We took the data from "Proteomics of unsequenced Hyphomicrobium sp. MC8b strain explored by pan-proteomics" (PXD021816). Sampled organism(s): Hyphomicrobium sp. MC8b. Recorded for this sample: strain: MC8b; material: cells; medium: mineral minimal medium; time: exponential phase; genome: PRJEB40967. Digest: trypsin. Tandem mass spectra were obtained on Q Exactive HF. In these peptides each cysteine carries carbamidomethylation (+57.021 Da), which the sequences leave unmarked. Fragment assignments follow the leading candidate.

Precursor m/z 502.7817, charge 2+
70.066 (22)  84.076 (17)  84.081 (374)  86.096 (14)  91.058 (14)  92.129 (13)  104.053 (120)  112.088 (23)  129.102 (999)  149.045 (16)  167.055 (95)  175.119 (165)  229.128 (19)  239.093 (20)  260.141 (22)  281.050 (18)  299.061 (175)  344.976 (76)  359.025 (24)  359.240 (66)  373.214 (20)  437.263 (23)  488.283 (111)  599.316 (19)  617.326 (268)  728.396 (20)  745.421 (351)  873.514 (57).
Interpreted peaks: 84.081 immonium K-17 | 86.096 immonium L/I | 104.053 immonium M | 112.088 immonium R-17 | 175.119 y(1) | 229.128 y(2)-17 | 260.141 b(2) | 359.240 y(3) | 373.214 y(6)^2 | 437.263 y(7)^2 | 488.283 y(4) | 599.316 y(5)-18 | 617.326 y(5) | 728.396 y(6)-17 | 745.421 y(6) | 873.514 y(7)
First choice: MKKEELAR, 99%
Modifications: none | Mass error: +0.4 ppm | Matched intensity: 53% | Order taken from the database: L6-A7